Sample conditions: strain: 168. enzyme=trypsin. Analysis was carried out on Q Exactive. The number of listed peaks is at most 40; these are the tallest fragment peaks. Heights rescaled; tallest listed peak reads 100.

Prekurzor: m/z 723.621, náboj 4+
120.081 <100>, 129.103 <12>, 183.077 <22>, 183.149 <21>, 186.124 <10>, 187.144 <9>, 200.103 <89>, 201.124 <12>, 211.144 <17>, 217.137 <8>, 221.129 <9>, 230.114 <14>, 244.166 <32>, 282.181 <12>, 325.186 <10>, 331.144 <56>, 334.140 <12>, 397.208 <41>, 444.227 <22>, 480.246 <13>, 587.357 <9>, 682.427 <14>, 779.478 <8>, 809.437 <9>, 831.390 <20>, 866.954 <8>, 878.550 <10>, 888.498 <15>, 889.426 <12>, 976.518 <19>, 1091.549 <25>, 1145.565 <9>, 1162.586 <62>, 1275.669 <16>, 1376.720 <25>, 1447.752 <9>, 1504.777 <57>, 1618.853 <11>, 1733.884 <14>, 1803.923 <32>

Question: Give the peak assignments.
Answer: 244.166 -> y2, 587.357 -> y5, 976.518 -> y8, 1091.549 -> y9, 1162.586 -> y10, 1275.669 -> y11, 1376.720 -> y12, 1447.752 -> y13, 1504.777 -> y14, 809.437 -> y15²⁺, 866.954 -> y16²⁺, 1803.923 -> y17, 200.103 -> b2, 331.144 -> b3, 444.227 -> b4, 129.103 -> y1-H2O, 480.246 -> y8-NH3²⁺, 1145.565 -> y10-NH3, 183.077 -> b2-NH3, 183.149 -> int. LP-CO, 211.144 -> int. LP, 230.114 -> int. QT, 282.181 -> int. PLA, 334.140 -> int. FAD, 397.208 -> int. PLAD, 120.081 -> immonium F

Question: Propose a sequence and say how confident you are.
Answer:
1) AQMLPLADTFADIGATIADNFQTNKPK (99%)